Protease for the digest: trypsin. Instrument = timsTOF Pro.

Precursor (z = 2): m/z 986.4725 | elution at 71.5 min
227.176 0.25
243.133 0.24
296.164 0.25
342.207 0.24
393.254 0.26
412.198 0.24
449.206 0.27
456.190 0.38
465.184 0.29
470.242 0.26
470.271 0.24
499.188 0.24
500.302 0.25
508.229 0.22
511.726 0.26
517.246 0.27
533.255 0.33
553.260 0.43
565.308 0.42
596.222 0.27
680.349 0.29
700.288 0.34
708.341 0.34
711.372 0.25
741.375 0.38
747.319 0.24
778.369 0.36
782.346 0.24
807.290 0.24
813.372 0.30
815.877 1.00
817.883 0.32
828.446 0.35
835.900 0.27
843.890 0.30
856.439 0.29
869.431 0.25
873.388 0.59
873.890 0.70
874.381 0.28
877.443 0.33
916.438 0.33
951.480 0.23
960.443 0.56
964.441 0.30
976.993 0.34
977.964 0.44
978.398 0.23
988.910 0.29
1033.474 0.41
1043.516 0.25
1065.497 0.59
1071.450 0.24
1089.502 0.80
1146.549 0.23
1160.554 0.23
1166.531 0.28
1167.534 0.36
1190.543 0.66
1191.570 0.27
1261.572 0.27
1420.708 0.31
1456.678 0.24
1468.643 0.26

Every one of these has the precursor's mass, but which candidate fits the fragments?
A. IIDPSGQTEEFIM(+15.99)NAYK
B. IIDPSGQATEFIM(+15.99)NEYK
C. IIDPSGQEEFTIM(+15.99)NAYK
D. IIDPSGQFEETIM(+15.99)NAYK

B, peptide IIDPSGQATEFIM(+15.99)NEYK. In terms of matched b and y ions, the counts are 6 for A, 12 for B, 7 for C and 7 for D.

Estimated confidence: 99%
Peak annotations: 553.260 -> y4, 700.288 -> y5, 813.372 -> y6, 960.443 -> y7, 1089.502 -> y8, 1190.543 -> y9, 1261.572 -> y10, 815.877 -> y14^2, 873.388 -> y15^2, 227.176 -> b2, 342.207 -> b3, 711.372 -> b7, 565.308 -> b6-H2O, 977.964 -> p-NH3^2, 449.206 -> internal ATEF, 873.890 -> y15^2 iso1